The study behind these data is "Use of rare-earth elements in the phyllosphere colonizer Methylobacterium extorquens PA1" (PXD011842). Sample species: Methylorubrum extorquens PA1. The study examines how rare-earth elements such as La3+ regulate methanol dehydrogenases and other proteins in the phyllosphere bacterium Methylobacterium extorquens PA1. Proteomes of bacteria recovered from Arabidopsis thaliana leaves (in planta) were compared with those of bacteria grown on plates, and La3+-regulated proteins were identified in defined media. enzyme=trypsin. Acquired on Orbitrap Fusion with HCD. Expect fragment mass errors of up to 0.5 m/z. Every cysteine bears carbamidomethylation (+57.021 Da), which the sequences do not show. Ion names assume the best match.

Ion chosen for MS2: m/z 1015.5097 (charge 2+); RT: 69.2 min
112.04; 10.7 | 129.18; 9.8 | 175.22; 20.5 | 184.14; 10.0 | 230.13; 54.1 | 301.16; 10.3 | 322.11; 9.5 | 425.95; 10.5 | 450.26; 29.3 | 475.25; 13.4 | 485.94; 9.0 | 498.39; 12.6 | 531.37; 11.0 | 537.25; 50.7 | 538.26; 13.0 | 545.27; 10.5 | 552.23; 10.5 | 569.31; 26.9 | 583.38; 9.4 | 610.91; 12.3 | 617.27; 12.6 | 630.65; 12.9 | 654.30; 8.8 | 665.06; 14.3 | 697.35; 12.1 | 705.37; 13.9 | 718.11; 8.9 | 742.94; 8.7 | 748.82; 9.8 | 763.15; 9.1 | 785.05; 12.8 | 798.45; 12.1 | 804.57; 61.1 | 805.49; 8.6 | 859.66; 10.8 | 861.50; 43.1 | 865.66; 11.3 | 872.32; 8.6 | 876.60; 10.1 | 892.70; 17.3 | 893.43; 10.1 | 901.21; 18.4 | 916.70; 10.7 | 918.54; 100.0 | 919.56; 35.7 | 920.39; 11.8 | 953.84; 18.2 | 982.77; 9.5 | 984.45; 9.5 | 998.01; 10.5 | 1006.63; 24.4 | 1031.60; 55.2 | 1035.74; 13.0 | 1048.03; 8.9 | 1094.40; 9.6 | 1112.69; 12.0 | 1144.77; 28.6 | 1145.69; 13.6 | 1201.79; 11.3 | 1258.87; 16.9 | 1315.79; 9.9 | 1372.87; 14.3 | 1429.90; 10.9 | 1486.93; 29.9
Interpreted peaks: y10 at 918.54, y8 at 804.57, y11 at 1031.60, b2 at 230.13, y5 at 537.25, y9 at 861.50, y10+i at 919.56, y18 at 1486.93, y4 at 450.26, y12 at 1144.77, parent-H2O^2 at 1006.63, y1 at 175.22, y21^2 at 901.21, y14 at 1258.87, y16 at 1372.87, y12+i at 1145.69, y5+i at 538.26, b8-H2O at 697.35, b13 at 1112.69, y20^2 at 865.66, y13 at 1201.79, y17 at 1429.90, b3 at 301.16, y15 at 1315.79, y2 at 322.11, b6-H2O at 583.38, y8+i at 805.49
Potential peptides:
1. TQAQN(deam)GGGGGGLLGGPGLSGAFR, 90%
PTMs: deamidation on N5
Molecular formula: C85H136N28O30
Precursor error: +3.5 ppm
Intensity explained: 62%
Taxon: Methylorubrum extorquens
Neutral mass: 2029.005 Da